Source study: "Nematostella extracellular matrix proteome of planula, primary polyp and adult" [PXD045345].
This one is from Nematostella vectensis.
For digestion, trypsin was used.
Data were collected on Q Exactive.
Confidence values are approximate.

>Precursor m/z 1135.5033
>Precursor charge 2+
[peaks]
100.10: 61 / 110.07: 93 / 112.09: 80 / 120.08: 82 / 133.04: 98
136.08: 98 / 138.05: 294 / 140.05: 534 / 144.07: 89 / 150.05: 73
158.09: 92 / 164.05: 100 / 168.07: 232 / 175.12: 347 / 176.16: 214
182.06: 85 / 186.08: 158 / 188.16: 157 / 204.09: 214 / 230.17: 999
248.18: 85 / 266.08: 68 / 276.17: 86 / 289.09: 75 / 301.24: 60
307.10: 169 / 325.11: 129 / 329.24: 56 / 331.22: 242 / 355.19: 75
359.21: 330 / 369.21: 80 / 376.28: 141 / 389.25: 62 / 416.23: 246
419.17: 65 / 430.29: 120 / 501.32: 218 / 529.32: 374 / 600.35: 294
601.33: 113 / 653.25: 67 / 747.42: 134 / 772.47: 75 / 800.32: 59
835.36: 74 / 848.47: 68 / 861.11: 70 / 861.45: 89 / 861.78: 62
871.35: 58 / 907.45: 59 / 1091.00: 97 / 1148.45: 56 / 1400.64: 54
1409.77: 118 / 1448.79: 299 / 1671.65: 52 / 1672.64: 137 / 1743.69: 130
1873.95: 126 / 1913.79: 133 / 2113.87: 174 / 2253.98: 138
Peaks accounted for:
175.12,y1 +R
276.17,y2 +T
653.25,y5 +GC[Carbamidomethyl]C[Carbamidomethyl]
800.32,y6 +F
871.35,y7 +A
1148.45,y9 +YN
359.21,b1 +[TMT6plex]-E
416.23,b2 +G
529.32,b3 +L
600.35,b4 +A
747.42,b5 +F
907.45,b6 +C[Carbamidomethyl]
158.09,y1-NH3
419.17,y3-NH3
331.22,a1
501.32,a3
112.09,R-NH3 immonium
120.08,F immonium
133.04,C(cam) immonium
136.08,Y immonium
230.17,whole tag
Best hit: [TMT6plex]-EGLAFC[Carbamidomethyl]SQYNAFGC[Carbamidomethyl]C[Carbamidomethyl]TR
Probability correct: 99%
Molecular formula: C93[13C]4H145N26[15N]O30S3
Calculated monoisotopic mass: 2268.9917 Da
Precursor error: +0.1 ppm
Intensity explained: 43%
Backbone bonds with an ion: 12 of 16
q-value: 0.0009
Species: Nematostella vectensis
Observed mass: 2268.992 Da
Residues whose order the peaks leave open: S7-Q8, Y9-N10, G13-C15